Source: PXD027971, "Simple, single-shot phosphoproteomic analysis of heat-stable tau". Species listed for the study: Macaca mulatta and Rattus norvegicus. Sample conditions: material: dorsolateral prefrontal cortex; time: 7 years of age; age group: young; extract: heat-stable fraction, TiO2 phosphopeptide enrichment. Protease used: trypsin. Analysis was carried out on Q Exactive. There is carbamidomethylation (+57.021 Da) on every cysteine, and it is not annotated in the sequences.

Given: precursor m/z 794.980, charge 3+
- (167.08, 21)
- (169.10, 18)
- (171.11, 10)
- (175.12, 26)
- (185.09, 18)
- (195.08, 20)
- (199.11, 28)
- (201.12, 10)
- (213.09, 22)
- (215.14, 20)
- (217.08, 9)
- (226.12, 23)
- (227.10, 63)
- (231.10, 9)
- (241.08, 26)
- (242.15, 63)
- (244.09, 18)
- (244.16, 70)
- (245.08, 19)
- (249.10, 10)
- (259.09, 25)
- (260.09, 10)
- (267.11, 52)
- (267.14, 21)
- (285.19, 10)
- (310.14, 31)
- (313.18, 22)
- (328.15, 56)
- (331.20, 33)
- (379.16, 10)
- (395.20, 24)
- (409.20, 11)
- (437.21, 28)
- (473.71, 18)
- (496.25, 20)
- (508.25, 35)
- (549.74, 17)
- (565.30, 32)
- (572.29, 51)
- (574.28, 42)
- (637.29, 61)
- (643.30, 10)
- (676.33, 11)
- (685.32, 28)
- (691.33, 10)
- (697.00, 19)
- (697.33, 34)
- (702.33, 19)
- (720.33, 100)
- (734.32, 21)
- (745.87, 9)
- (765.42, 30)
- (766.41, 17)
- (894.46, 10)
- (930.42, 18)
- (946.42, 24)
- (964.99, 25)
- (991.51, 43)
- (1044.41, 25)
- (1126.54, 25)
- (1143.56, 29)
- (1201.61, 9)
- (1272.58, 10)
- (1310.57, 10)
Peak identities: int. GLA = 242.15, y2 = 244.16, b2-18 = 249.10, b2 = 267.11, y3-18 = 313.18, y3 = 331.20, b8-98^2 = 409.20, b4 = 437.21, b9-98^2 = 473.71, y9^2 = 496.25, b5 = 508.25, y5 = 565.30, b6 = 637.29, b7-98 = 720.33, y13-98^2 = 734.32, y7 = 765.42, y8 = 894.46, b9-98 = 946.42, y9 = 991.51, b9 = 1044.41
Interpretation: HEGLAET(+79.97)PET(+79.97)S(+79.97)PESLSFSPK
Confidence: 0.99
Theoretical neutral mass: 2381.9107 Da
Explained intensity: 43%
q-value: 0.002
Stretches of unproven order: H1-E2, G3-L4, T7-E9, T10-S11, S14-L15, S16-F17, P19-K20